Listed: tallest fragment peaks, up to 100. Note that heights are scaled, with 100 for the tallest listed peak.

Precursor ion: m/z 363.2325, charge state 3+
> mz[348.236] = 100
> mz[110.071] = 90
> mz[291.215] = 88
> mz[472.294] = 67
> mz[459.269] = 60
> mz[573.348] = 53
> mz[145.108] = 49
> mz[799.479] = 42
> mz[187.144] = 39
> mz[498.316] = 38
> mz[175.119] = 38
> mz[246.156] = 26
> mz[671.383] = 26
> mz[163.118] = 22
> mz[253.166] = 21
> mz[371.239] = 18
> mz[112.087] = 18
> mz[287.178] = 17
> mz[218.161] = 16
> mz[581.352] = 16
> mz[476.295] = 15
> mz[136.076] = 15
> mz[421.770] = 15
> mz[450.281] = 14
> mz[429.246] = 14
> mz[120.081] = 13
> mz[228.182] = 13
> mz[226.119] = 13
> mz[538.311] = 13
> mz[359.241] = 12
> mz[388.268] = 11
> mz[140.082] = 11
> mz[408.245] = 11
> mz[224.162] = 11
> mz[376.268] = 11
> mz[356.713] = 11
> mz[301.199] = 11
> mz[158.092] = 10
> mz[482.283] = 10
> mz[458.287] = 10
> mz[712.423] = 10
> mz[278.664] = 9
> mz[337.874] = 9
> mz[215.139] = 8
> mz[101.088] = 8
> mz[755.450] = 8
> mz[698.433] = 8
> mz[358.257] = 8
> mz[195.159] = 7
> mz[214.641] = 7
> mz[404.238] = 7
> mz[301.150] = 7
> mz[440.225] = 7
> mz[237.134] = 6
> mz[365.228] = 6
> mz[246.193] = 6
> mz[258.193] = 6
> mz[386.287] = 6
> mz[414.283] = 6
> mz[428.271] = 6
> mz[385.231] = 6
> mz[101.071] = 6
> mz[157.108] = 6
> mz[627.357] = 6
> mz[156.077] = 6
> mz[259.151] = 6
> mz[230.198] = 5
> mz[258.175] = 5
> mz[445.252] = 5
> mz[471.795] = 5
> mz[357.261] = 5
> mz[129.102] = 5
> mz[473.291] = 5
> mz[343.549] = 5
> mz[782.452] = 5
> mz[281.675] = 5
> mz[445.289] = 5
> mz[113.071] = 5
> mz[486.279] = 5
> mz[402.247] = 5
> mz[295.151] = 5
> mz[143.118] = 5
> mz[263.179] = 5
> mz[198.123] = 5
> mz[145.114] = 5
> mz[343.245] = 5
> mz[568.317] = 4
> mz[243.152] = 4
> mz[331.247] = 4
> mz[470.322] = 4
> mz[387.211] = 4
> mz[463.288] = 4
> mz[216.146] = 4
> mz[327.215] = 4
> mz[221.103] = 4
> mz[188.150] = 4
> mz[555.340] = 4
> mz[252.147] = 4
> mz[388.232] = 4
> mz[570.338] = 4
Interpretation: (+144.10)-TLRPQGK(+144.10) (0.99)
Modifications: an iTRAQ 4-plex tag on the N-terminus and an iTRAQ 4-plex tag on K7; Elemental formula: C42[13C]6H86N14[15N]2O12; Theoretical neutral mass: 1086.6753 Da; Matched intensity: 40%; Backbone bonds with an ion: 6 of 6; Protein's organism: Mus musculus; Measured neutral mass: 1086.676 Da; Residues the ladder does not order: none
Peak labels: 291.22 is y1 +K(+144.10), 348.24 is y2 +G, 476.30 is y3 +Q, 573.35 is y4 +P, 287.18 is y4(2+), 365.23 is y5(2+) +R, 421.77 is y6(2+) +L, 246.16 is b1 +(+144.10)-T, 359.24 is b2 +L, 258.18 is b3(2+) +R, 458.29 is y3-H2O, 459.27 is y3-NH3, 555.34 is y4-H2O, 278.66 is y4-NH3(2+), 712.42 is y5-NH3, 356.71 is y5-NH3(2+), 498.32 is b3-NH3, 218.16 is a1, 331.25 is a2, 101.07 is imm. Q, 112.09 is imm. R-NH3, 145.11 is intact tag

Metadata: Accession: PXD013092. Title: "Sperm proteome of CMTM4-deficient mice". Derived from Mus musculus. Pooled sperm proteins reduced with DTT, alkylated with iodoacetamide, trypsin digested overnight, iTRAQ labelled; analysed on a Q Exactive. Conditions of this sample: material: sperm; itraq mix: Cmtm4 knockout and wild type. The digestion used trypsin. Recorded on Q Exactive.